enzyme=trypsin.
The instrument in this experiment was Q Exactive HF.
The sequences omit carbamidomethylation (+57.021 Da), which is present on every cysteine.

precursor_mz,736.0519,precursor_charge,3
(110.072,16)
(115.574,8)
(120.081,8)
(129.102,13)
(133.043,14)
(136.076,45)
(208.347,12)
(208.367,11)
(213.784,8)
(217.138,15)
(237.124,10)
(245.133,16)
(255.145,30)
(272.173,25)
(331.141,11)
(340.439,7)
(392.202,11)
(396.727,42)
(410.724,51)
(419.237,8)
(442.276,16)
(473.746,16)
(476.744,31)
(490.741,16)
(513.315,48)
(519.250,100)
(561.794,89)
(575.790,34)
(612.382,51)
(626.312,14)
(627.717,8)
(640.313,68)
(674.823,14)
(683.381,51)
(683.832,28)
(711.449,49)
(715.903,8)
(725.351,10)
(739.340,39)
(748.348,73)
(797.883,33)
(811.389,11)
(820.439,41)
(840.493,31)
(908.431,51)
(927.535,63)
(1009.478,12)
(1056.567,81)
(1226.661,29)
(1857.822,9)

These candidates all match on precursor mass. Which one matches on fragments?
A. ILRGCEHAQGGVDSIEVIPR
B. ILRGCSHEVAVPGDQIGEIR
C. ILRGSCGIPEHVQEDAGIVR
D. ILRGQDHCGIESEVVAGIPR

Choice D (ILRGQDHCGIESEVVAGIPR).

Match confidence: confident, 99%
Interpreted peaks:
272.173  y2
442.276  y4
513.315  y5
612.382  y6
711.449  y7
840.493  y8
927.535  y9
1056.567  y10
1226.661  y12
683.381  b6
820.439  b7
410.724  b7(2+)
490.741  b8(2+)
519.250  b9(2+)
575.790  b10(2+)
640.313  b11(2+)
683.832  b12(2+)
748.348  b13(2+)
797.883  b14(2+)
255.145  y2-NH3
811.389  y15-NH3(2+)
674.823  b12-H2O(2+)
739.340  b13-H2O(2+)
331.141  int CGI
110.072  imm H
133.043  imm C(cam)